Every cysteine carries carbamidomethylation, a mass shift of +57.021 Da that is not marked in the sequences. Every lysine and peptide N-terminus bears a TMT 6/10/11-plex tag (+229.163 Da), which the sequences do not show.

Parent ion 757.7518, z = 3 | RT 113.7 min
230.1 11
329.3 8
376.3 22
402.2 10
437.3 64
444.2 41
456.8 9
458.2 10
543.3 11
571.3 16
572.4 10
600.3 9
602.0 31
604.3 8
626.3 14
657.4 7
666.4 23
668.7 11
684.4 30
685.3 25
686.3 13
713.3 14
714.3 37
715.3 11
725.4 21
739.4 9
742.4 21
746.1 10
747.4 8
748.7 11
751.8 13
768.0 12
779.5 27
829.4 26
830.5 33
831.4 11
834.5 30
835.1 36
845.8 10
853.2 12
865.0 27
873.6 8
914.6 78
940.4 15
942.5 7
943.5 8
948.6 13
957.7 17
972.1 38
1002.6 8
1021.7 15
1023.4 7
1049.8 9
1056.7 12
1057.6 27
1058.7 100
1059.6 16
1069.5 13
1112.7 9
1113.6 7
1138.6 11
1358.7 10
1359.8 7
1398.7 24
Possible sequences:
* VDVGNPEESLEMPLRK: high, 99%
Modified residues: only the fixed ones; Formula: C93[13C]8H169N23[15N]2O31S; Mass error: -0.5 ppm; Intensity explained: 48%; Taxon: Homo sapiens; Precursor neutral mass: 2270.234 Da; Order taken from the database: P6-E7, S9-L10, P13-R15
Labelled peaks: 329.3 (b1); 376.3 (y1); 437.3 (y5++); 444.2 (b2); 543.3 (b3); 600.3 (b4); 602.0 (y8++); 626.3 (b10-H2O++); 657.4 (y9-H2O++); 666.4 (y9++); 714.3 (b5); 715.3 (b5 isotope); 725.4 (y4-NH3); 742.4 (y4); 751.8 (precursor-H2O+++); 779.5 (y11++); 865.0 (y13++); 873.6 (y5); 914.6 (y14++); 940.4 (b7); 948.6 (b15++); 972.1 (y15++); 1002.6 (y6); 1069.5 (b8); 1398.7 (b11)

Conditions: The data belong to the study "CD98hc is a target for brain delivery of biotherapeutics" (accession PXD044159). Sample from Homo sapiens. Enzyme used for proteolysis: trypsin. Acquisition details: instrument Orbitrap Fusion, fragmentation CID. Low-resolution MS/MS; allow 0.5 m/z on fragment masses.